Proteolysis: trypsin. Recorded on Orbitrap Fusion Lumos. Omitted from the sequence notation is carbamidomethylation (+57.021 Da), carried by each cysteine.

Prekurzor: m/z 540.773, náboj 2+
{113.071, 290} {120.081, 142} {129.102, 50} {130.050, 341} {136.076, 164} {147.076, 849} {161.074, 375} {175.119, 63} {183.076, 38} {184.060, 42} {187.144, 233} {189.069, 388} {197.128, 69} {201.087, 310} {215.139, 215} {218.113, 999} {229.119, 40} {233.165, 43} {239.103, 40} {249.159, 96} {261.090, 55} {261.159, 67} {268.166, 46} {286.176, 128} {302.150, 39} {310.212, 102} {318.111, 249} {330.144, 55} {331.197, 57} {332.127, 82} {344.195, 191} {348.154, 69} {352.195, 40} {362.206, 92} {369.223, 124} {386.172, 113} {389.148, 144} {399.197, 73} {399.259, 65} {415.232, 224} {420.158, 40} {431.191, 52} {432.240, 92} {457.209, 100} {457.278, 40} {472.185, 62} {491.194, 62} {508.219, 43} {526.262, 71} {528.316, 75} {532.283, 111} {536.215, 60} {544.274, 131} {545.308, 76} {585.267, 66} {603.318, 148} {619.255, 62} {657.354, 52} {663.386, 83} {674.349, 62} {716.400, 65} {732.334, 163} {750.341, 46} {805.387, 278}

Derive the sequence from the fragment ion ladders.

Converting the precursor at m/z 540.773 (2+) to neutral mass gives 1079.531 Da.

The y ladder begins at 19.018 (water plus a proton) and is read from the C-terminus:
y1 147.076: +128.058 = Q
y2 218.113: +71.037 = A
y3 331.197: +113.084 = L/I
y4 432.240: +101.043 = T
Subtract the last y ion from the whole peptide (MH+): 648.30 = an unresolved gap

b fragments, read from the N-terminus, starting with one proton (1.007):
b2 189.069: +188.062 = tentatively G + M, or S + T, order unknown
b3 318.111: +129.042 = E
b4 389.148: +71.037 = A
b5 536.215: +147.067 = F
b7 750.341: +214.126 = tentatively L/I + T, order unknown
(MH+ - H2O) less the final b ion: 312.19 = possibly R + R

Across the two ladders, b 536.215 to the complement of y 432.240: 113.09 = L/I

So far the sequence reads [188.062 Da]EAFLTLAQ, with masses in place of the unread parts. Read L as L or I.

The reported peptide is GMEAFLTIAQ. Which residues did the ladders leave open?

GM weighs 188.062, for the gap of 188.062.
The peptide's calculated mass is 1079.532 Da.

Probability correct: 99%
Assignments:
147.076,y1
218.113,y2
331.197,y3
432.240,y4
189.069,b2
318.111,b3
389.148,b4
536.215,b5
750.341,b7
130.050,y1-17
201.087,y2-17
732.334,b7-18
161.074,a2
508.219,a5
187.144,internal LT-28
197.128,internal LT-18
215.139,internal LT
233.165,internal FL-28
261.090,internal ME
261.159,internal FL
268.166,internal TIA-18
286.176,internal TIA
330.144,internal EAF-18
332.127,internal MEA
344.195,internal FLT-18
348.154,internal EAF
362.206,internal FLT
399.259,internal LTIA
120.081,immonium F